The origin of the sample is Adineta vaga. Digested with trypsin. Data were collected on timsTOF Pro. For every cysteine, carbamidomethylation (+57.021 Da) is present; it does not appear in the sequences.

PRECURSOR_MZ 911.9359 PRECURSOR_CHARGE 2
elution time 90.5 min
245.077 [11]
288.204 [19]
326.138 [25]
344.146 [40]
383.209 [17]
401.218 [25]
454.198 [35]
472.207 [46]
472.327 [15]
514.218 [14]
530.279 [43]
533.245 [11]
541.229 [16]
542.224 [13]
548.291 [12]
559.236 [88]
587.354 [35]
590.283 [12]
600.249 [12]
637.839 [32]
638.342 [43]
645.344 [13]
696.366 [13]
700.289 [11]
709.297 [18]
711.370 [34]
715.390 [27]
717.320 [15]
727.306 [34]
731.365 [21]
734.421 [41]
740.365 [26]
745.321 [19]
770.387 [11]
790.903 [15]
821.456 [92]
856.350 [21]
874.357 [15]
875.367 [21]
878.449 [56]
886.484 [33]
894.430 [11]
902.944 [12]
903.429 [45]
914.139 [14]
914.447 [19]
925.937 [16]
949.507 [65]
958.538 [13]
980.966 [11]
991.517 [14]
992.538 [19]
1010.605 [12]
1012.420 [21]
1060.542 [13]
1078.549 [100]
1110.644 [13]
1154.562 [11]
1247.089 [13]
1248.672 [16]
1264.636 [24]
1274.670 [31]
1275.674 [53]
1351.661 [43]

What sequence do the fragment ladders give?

Precursor (2+) at m/z 911.9359: neutral mass 1821.857 Da.

Series: y; read from: C-terminus; start: water plus a proton (19.018):
y2 288.204: +269.186 = a mass that would fit L/I + R
y4 472.327: +184.123 = a mass that would fit A + L/I
y5 587.354: +115.027 = D
y6 734.421: +147.067 = F
y7 821.456: +87.035 = S
y8 949.507: +128.051 = Q
y9 1078.549: +129.042 = E
y10 1264.636: +186.087 = W
y11 1351.661: +87.025 = S
The last y ion falls 471.20 short of MH+, which corresponds to a gap of unknown composition

b ladder from the N-terminus, baseline proton = 1.007:
b2 245.077: +244.070 = a mass that would fit D + E, or M(+15.99) + P
b3 344.146: +99.069 = V
b4 472.207: +128.061 = Q
b5 559.236: +87.029 = S
b6 745.321: +186.085 = W
b7 874.357: +129.036 = E

Together the steps give [244.070 Da]VQSWEQSFD[184.123 Da][269.186 Da], with each open stretch written as its mass.

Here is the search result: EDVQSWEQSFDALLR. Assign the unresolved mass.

Gap 244.070 -> ED (244.070)
Gap 184.123 -> AL (184.121)
Gap 269.186 -> LR (269.185)
The whole peptide comes to 1821.853 Da, against 1821.857 measured.

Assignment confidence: 0.99
Fragment annotation: 1078.549 (y9+), 821.456 (y7+), 559.236 (b5+), 949.507 (y8+), 472.207 (b4+), 903.429 (parent-NH3++), 1351.661 (y11+), 734.421 (y6+), 344.146 (b3+), 454.198 (b4-H2O+), 587.354 (y5+), 727.306 (b6-H2O+), 740.365 (y12++), 326.138 (b3-H2O+), 1264.636 (y10+), 856.350 (b7-H2O+), 731.365 (y12-H2O++), 288.204 (y2+), 745.321 (b6+), 541.229 (b5-H2O+), 874.357 (b7+), 717.320 (a6+), 472.327 (y4+), 1060.542 (y9-H2O+), 902.944 (parent-H2O++), 245.077 (b2+)
Probably co-isolated: LWTFPWIYQNNLAR, charge 2, m/z 911.48; its peaks: 401.218 (b3+), 548.291 (b4+), 645.344 (b5+), 715.390 (y6+), 878.449 (y7+), 1274.670 (y10+)